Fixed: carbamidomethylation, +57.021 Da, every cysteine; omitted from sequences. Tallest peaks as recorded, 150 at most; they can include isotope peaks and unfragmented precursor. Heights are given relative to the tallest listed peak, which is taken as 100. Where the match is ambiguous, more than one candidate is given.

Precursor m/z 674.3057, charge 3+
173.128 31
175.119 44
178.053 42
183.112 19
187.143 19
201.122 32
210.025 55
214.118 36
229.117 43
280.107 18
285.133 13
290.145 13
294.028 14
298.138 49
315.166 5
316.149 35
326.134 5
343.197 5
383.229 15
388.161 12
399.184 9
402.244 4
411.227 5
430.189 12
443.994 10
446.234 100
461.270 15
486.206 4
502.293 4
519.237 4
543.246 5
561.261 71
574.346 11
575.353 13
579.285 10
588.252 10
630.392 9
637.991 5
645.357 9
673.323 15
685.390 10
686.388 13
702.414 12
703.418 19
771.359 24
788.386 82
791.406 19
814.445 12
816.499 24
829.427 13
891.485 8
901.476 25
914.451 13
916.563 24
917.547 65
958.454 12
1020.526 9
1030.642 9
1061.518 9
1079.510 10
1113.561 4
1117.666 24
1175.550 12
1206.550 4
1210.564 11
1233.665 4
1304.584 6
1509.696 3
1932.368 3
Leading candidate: GGVMGESVENCLNLDGVDR - 0.99
Modifications: only the fixed ones | Theoretical neutral mass: 2019.8990 Da | Mass error: -1.8 ppm | Intensity explained: 39% | Bonds covered: 9 of 18 | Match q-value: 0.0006 | Source protein: Complement C4-B (LOC106581002, A0A1S3NRS7) | Organism: Salmo salar | Observed mass: 2019.895 Da | Order taken from the database: G1-V3, M4-V8, N10-C11, N13-L14, G16-V17
Labelled peaks:
446.234 → y4
788.386 → y7
561.261 → y5
298.138 → internal ESV-H2O
175.119 → y1
214.118 → b3
316.149 → internal ESV
901.476 → y8
771.359 → y7-NH3
290.145 → y2
388.161 → internal NCL
1175.550 → y10
1304.584 → y11
543.246 → y5-H2O

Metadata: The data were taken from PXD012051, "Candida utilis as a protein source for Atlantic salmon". Origin (species): Salmo salar. Atlantic salmon were fed a fishmeal control diet or diets with soybean meal and/or Candida utilis yeast to study distal intestine responses and plasma proteome changes. Plasma from four fish per diet (fishmeal, soybean meal, soybean meal plus 200 g/kg C. utilis, fishmeal plus 200 g/kg C. utilis) was sampled after 30 days of feeding and analysed by label-free proteomics. Recorded for this sample: material: blood plasma. enzyme=trypsin. These spectra were measured on Q Exactive.